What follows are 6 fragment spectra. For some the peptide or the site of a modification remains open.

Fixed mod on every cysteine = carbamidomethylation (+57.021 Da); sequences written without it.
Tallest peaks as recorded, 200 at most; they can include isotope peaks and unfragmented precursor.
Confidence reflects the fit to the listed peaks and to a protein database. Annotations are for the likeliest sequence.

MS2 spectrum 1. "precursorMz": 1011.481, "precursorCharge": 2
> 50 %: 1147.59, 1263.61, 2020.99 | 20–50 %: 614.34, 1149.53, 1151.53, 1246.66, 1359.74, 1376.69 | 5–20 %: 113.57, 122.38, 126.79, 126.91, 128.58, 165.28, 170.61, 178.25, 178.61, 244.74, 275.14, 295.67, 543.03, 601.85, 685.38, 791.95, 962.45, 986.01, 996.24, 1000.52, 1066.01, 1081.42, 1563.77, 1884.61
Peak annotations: y10 = 1147.59; y5 = 614.34; y12 = 1359.74; y11 = 1246.66; y6 = 685.38; y9 = 1000.52
Sequence: GADCCVLVFDVTAPNTFK[Label:13C(6)15N(2)] (90%)

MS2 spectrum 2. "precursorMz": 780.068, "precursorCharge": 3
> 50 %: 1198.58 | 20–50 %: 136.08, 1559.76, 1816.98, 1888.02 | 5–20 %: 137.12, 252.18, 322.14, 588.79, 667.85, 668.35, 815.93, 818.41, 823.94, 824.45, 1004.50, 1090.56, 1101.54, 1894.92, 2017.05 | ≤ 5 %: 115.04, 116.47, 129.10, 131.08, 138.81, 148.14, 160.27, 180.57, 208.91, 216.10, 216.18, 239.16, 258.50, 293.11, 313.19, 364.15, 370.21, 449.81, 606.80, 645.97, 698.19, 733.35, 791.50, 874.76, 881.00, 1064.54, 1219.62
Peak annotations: y12 = 1198.58; y19 = 1888.02; y18 = 1816.98; imm(Y) = 136.08; y20 = 2017.05; y8 = 818.41; y1-18 = 137.12; y16^2 = 823.94; y13^2 isotope = 668.35; y2 = 252.18; y21^2 = 1090.56; b10 = 1004.50; y13^2 = 667.85; b3 = 322.14; y11 = 1101.54; AYE internal = 364.15; YE internal = 293.11; IQA internal = 313.19; a2 = 131.08; AGIQ internal = 370.21
Sequence: SAYEAGIQALK[Label:13C(6)15N(2)]PPDAPGPDEAPK[Label:13C(6)15N(2)] (90%)

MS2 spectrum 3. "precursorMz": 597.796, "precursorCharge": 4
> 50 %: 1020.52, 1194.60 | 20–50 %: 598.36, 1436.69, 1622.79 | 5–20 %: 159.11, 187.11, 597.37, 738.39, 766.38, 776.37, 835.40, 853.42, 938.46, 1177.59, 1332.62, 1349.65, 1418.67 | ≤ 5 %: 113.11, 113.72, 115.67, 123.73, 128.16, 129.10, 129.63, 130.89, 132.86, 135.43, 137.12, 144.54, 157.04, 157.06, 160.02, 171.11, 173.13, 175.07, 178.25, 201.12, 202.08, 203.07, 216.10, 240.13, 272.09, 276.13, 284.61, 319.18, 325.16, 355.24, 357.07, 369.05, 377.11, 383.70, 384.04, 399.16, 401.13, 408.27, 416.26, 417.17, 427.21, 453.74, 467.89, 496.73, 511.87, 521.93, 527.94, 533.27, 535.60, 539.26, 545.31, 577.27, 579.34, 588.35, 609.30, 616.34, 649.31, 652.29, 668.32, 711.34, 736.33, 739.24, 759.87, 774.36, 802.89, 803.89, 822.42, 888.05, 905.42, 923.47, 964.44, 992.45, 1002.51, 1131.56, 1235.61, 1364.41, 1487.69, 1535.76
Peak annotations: y9 = 1020.52; y13 = 1436.69; y15 = 1622.79; y12-17 = 1332.62; b9-18 = 835.40; y13-18 = 1418.67; b8 = 766.38; a8 = 738.39; y12 = 1349.65; VS-28 internal = 159.11; b9 = 853.42; VS internal = 187.11; y14 = 1535.76; SN internal = 202.08; y9-18 = 1002.51; y10-17 = 1131.56; y1-18 = 137.12; b18^2 = 905.42; y7 = 822.42; b9^2 = 427.21; y5 = 579.34; b7-18 = 649.31; SNSQ internal = 417.17; y3 = 355.24; SQ internal = 216.10; SI-28 internal = 173.13; y8 = 923.47; y11 = 1235.61; y14-17^2 = 759.87; y11-18^2 = 609.30; y15-18^2 = 802.89; b8^2 = 383.70; SI internal = 201.12; b7-18^2 = 325.16
Sequence: AGK[Label:13C(6)15N(2)]EESGVSVSNSQPTNESHSIK[Label:13C(6)15N(2)] (90%)

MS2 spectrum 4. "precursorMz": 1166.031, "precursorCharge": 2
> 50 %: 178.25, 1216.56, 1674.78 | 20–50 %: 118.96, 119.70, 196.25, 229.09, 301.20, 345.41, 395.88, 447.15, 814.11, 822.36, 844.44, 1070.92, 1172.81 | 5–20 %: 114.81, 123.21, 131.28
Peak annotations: y9 = 1216.56; y13 = 1674.78
Sequence: EGNQEVPFDVPELWYEDEK[Label:13C(6)15N(2)] (60%)

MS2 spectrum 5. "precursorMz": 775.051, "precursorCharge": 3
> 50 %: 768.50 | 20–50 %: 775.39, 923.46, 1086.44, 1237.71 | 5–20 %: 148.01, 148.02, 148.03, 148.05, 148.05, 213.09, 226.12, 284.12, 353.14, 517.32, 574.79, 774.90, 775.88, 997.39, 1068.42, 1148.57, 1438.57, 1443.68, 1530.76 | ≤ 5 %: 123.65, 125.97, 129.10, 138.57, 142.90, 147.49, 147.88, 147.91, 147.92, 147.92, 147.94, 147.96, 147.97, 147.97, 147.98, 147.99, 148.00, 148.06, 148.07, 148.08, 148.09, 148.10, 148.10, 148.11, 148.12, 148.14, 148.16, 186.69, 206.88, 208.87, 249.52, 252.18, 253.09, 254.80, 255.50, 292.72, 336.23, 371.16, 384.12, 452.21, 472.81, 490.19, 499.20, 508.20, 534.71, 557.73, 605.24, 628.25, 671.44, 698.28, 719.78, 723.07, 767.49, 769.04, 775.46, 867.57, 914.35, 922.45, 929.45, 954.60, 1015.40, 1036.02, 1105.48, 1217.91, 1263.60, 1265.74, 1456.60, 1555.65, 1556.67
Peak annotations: y7 = 768.50; b10 = 1086.44; y12 = 1237.71; b10-18 = 1068.42; b14-18 = 1438.57; PPSVK[Label:13C(6)15N(2)] internal = 517.32; PD internal = 213.09; b9-18 = 997.39; APD internal = 284.12; b9 = 1015.40; y6 = 671.44; b6 = 698.28; b2 = 253.09; b10-18^2 = 534.71; b8 = 914.35; y9 = 954.60; b14 = 1456.60; y8 = 867.57; b9-18^2 = 499.20; b15 isotope = 1556.67; y6^2 = 336.23; b15 = 1555.65; b14-18^2 = 719.78; y2 = 252.18; prec-18^3 = 769.04; PDAS internal = 371.16; b9^2 = 508.20
Sequence: DHTDQTSETAPDASVPPSVK[Label:13C(6)15N(2)]PK[Label:13C(6)15N(2)] (90%)

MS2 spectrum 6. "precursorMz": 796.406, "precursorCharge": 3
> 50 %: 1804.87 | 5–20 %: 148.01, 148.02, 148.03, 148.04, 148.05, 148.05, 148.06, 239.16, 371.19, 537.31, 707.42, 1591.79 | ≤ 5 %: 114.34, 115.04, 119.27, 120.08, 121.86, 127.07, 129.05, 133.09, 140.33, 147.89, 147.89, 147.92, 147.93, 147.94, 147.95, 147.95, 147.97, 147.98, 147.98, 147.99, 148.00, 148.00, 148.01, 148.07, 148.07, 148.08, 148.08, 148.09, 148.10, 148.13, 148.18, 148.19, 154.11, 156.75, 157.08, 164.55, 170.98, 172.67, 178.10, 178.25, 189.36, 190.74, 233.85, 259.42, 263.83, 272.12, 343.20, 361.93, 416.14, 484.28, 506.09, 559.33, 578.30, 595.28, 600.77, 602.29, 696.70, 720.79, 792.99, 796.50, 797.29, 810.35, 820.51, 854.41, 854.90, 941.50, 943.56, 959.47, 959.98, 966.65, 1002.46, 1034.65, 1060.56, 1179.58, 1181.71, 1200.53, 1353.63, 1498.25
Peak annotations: y15 = 1804.87; b4 = 371.19; y16^2 = 959.47; b3 = 272.12; imm(F) = 120.08; a4 = 343.20; y14^2 = 854.41; y9 = 1179.58; y16^2 isotope = 959.98; y14^2 isotope = 854.90; y4 = 578.30
Sequence: VGDVVLPPWASSPEDFIQQHR[Label:13C(6)15N(4)] (90%)

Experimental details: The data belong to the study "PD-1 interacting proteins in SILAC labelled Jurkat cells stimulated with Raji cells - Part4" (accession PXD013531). The sample was prepared from Homo sapiens. The sample was digested using trypsin. MS/MS acquired on Orbitrap Fusion Lumos. Note that fragments of known charge are reported as if singly charged.